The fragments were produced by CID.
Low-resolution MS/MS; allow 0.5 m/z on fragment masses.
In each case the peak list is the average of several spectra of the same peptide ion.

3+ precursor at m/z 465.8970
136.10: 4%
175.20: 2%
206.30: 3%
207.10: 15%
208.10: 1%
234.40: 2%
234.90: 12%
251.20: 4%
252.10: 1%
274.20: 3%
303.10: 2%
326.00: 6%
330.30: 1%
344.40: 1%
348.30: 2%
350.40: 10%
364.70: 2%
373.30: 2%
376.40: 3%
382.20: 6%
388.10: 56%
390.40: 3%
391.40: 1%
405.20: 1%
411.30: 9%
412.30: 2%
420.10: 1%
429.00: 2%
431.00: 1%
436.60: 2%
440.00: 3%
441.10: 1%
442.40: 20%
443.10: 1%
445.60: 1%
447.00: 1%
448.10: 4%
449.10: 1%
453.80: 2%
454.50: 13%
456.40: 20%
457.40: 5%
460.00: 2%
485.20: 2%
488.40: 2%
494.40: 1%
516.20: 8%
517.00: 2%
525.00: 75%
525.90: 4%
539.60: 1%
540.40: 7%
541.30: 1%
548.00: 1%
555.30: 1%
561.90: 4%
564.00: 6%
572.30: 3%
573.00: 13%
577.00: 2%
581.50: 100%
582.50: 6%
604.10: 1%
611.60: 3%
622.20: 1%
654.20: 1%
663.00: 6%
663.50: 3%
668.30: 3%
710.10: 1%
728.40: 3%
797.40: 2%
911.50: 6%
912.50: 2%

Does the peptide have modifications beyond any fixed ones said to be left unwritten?
Modifications to report: none.

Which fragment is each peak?
- Imm-Y, 136.10
- y3++, 206.30
- a2, 207.10
- y2, 274.20
- y8+++, 350.40
- y9+++, 388.10
- y3, 411.30
- y3 13C, 412.30
- y10+++, 442.40
- y7++, 456.40
- b4, 485.20
- y8-H2O++ or y8-NH3++, 516.20
- y8++, 525.00
- y4, 540.40
- y4 13C, 541.30
- b9++, 561.90
- y9++, 581.50
- b10++, 611.60
- y10++, 663.00
- y5, 668.30
- b6, 728.40
- y7, 911.50
- y7 13C, 912.50

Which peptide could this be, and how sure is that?
AYLHNEQEHVR [0.99]

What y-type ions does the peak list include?
y2, y3, y4, y5, y7, y8, y9 and y10.

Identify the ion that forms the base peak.
mz=581.50; ion=y9++; description=the last 9 residues (LHNEQEHVR), charge 2+

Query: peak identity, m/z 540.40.
That's y4 at m/z 540.40, in other words the last 4 residues (EHVR), charge 1+.